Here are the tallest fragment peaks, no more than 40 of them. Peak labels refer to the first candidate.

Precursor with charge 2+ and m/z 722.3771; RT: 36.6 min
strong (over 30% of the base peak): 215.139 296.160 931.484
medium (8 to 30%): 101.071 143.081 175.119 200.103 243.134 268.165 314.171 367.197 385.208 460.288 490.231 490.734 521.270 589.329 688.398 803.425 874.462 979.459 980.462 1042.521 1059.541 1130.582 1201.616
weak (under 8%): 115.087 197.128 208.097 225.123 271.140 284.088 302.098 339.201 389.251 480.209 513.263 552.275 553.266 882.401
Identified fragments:
m/z 101.071: Q immonium
m/z 115.087: int AA-CO
m/z 143.081: int AA
m/z 175.119: y1+
m/z 200.103: int AQ
m/z 215.139: a2+
m/z 225.123: b2-H2O+
m/z 243.134: b2+
m/z 271.140: int AAQ
m/z 296.160: b3-H2O+
m/z 314.171: b3+
m/z 367.197: b4-H2O+
m/z 385.208: b4+
m/z 389.251: y3+
m/z 460.288: y4+
m/z 513.263: b5+
m/z 521.270: y10-H2O++
m/z 552.275: b6-H2O+
m/z 553.266: b6-NH3+
m/z 589.329: y5+
m/z 688.398: y6+
m/z 803.425: y7+
m/z 874.462: y8+
m/z 931.484: y9+
m/z 1042.521: y10-NH3+
m/z 1059.541: y10+
m/z 1130.582: y11+
m/z 1201.616: y12+
First choice: ELAAQGADVEATIR
P(correct): 99%
Modifications: none
Molecular formula: C60H102N18O23
Calculated monoisotopic mass: 1442.7365 Da
Share of listed intensity explained: 82%
Backbone bonds with an ion: 11 of 13
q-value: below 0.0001
Protein's organism: Amycolatopsis mediterranei
Stretches of unproven order: E1-L2, T12-I13

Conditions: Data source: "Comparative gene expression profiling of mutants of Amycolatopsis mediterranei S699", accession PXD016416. This one is from Amycolatopsis mediterranei S699. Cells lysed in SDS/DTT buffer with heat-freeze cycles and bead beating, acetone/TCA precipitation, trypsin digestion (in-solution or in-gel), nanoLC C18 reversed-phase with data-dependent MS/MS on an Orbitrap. Sample details: material: cells. Proteins were subjected to digestion with trypsin. The mass spectrometer used for acquisition was Q Exactive.